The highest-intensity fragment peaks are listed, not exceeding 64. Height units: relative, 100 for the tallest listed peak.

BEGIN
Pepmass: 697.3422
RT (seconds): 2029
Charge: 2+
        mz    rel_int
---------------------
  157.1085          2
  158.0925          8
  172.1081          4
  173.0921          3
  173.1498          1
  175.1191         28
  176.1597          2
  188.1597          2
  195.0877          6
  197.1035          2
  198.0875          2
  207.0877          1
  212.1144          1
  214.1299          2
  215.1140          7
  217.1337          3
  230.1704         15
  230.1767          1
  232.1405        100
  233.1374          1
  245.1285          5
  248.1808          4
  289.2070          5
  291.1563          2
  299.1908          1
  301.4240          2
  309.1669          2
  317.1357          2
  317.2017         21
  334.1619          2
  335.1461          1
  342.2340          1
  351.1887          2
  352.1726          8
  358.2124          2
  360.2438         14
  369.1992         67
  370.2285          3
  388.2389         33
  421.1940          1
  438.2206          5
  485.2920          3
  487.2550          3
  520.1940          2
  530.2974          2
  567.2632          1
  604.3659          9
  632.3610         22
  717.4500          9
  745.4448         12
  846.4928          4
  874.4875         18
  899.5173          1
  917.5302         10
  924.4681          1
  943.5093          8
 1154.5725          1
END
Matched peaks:
| m/z | ion |
|---|---|
| 157.1085 | y1-H2O+ |
| 158.0925 | y1-NH3+ |
| 175.1191 | y1+ |
| 195.0877 | int(HG) |
| 214.1299 | y2-H2O+ |
| 215.1140 | y2-NH3+ |
| 217.1337 | int(PF-CO) |
| 230.1704 | whole tag |
| 232.1405 | y2+ |
| 245.1285 | int(PF) |
| 289.2070 | a1+ |
| 317.2017 | b1+ |
| 351.1887 | y3-H2O+ |
| 352.1726 | y3-NH3+ |
| 358.2124 | int(PFI) |
| 360.2438 | a2+ |
| 369.1992 | y3+ |
| 370.2285 | b2-H2O+ |
| 388.2389 | b2+ |
| 485.2920 | b3+ |
| 487.2550 | int(PFIE) |
| 520.1940 | y4+ |
| 604.3659 | a4+ |
| 632.3610 | b4+ |
| 717.4500 | a5+ |
| 745.4448 | b5+ |
| 846.4928 | a6+ |
| 874.4875 | b6+ |
Sequence: (tmt)-SAPFIEC(triox)HGR [90%]
Modified residues: a TMT 6/10/11-plex tag on the N-terminus and trioxidation on C7; Elemental formula: C56[13C]4H93N16[15N]O19S; Theoretical neutral mass: 1392.6659 Da; Error: +2.8 ppm; Bond coverage: 9 of 9

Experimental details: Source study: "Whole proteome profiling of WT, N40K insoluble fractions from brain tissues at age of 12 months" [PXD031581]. The sample under study is from Mus musculus. For digestion, trypsin was used. Acquisition details: instrument Q Exactive HF, fragmentation HCD.